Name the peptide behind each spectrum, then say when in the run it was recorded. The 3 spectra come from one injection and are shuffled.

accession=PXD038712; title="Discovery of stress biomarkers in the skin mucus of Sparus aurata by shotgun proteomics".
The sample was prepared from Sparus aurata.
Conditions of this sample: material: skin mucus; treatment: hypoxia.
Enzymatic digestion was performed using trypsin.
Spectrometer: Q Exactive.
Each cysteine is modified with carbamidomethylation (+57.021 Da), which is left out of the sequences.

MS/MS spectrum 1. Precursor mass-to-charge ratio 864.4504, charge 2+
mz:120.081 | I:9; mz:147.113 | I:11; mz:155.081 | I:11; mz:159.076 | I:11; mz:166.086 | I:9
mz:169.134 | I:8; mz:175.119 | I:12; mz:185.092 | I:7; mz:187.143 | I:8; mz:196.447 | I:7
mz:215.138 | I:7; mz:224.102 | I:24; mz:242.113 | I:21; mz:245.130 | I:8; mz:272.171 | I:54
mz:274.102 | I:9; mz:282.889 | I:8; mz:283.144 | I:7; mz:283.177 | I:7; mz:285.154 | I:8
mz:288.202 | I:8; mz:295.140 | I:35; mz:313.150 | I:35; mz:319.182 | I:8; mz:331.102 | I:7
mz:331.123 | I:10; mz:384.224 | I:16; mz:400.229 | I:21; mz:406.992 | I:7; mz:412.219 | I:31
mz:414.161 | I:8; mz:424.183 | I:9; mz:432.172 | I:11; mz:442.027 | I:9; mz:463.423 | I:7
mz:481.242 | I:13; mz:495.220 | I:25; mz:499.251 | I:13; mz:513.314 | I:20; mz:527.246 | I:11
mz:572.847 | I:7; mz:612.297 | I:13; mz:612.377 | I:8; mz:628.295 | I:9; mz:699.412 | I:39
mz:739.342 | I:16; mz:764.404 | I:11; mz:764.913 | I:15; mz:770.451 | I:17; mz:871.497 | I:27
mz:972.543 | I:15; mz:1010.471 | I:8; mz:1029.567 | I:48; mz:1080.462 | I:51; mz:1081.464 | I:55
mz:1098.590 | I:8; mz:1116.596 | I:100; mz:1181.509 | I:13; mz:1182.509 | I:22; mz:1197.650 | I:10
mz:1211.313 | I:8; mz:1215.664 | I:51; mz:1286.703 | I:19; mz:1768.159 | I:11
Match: [Acetyl]-SAPGSAVSGTTASVLQPR
Certainty: 0.99
Peak identities:
1116.60 y11
272.17 y2
1215.66 y12
1029.57 y10
699.41 y6
313.15 int. APGS
412.22 int. PGSAV
871.50 y8
495.22 b6-H2O
224.10 int. PGS-H2O
400.23 y3
242.11 int. PGS
513.31 y4
1286.70 y13
770.45 y7
764.91 y16(2+) 13C
972.54 y9
612.30 b7
499.25 int. PGSAVS
175.12 y1
159.08 int. SA
764.40 y16(2+)
155.08 int. PG
1197.65 y12-H2O
424.18 b5-H2O
612.38 y5
1098.59 y11-H2O
RT: 85.3 min

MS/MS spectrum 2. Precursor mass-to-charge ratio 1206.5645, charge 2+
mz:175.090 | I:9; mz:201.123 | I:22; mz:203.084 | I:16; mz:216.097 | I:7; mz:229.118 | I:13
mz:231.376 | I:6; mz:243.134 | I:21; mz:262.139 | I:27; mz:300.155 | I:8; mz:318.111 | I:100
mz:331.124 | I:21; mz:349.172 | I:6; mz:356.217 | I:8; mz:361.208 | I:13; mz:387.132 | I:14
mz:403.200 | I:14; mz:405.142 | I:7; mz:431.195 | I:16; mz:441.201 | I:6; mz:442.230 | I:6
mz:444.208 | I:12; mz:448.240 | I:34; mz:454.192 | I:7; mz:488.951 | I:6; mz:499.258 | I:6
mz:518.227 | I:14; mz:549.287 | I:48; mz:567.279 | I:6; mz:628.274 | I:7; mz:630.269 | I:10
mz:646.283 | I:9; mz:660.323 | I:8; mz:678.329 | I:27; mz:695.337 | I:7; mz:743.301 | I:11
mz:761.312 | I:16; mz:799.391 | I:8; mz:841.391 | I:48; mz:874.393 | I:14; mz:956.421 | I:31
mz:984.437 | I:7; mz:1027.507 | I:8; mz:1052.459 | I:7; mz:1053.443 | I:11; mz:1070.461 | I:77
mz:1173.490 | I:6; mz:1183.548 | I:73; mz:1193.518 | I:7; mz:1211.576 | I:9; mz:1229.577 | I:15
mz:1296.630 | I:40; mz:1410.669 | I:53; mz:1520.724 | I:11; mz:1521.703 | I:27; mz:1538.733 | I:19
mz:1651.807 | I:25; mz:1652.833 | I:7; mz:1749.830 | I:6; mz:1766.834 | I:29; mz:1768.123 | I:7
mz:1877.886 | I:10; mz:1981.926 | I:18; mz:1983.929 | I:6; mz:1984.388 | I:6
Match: MADLSQDLQNLLNDYETSVDK
Certainty: 0.99
Peak identities:
318.11 b3
1070.46 y9
1183.55 y10
1410.67 y12
549.29 y5
841.39 y7
1296.63 y11
448.24 y4
956.42 y8
1766.83 y15
262.14 y2
678.33 y6
1521.70 y13-NH3
1651.81 y14
201.12 int. LS
331.12 int. SQD
1538.73 y13
1981.93 y17
431.20 b4
761.31 b7
203.08 b2
1229.58 b11
403.20 a4
518.23 b5
874.39 b8
361.21 y3
229.12 int. DL
444.21 int. DLSQ
743.30 b7-H2O
1520.72 y13-H2O
1053.44 y9-NH3
1877.89 y16-NH3
646.28 b6
175.09 a2
1211.58 b11-H2O
660.32 y6-H2O
300.16 int. ADL
216.10 int. SQ
628.27 b6-H2O
1052.46 y9-H2O
984.44 b9-H2O
RT: 147.4 min

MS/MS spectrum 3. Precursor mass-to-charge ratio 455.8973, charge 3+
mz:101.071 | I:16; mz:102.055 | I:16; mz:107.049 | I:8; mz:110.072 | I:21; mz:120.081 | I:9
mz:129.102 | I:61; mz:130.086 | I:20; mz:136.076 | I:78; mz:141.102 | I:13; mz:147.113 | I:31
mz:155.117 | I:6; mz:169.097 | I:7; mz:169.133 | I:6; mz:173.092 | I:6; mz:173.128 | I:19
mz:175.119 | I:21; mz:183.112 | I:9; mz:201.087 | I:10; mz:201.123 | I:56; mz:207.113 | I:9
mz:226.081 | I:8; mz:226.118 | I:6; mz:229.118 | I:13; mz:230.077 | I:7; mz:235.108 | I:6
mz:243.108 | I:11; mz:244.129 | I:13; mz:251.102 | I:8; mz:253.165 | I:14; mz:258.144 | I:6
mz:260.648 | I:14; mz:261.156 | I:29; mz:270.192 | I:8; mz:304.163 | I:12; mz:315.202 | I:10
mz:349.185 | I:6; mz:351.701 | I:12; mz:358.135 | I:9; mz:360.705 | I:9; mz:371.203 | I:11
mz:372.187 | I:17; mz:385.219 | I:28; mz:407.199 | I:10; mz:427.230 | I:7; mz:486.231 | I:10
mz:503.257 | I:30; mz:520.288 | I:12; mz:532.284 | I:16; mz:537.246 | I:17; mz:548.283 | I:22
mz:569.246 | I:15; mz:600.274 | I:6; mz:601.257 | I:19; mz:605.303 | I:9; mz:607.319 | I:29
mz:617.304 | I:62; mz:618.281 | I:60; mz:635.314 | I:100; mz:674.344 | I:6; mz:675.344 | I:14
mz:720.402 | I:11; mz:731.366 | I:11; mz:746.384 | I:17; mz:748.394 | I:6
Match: LRDYSLDNQNK
Certainty: 0.99
Peak identities:
635.31 b5
136.08 imm Y
617.30 b5-H2O
129.10 y1-H2O
618.28 y5
201.12 int. SL
147.11 y1
503.26 y4
261.16 y2
607.32 a5
385.22 b3
548.28 b4
130.09 y1-NH3
173.13 int. SL-CO
601.26 y5-NH3
372.19 y3-NH3
101.07 imm Q
253.17 b2-NH3
244.13 y2-NH3
229.12 int. LD
520.29 a4
720.40 a6
243.11 int. NQ
371.20 y3-H2O
731.37 y6
486.23 y4-NH3
183.11 int. SL-H2O
358.14 int. DNQ
270.19 b2
251.10 int. YS
230.08 int. DN
748.39 b6
600.27 y5-H2O
RT: 23.2 min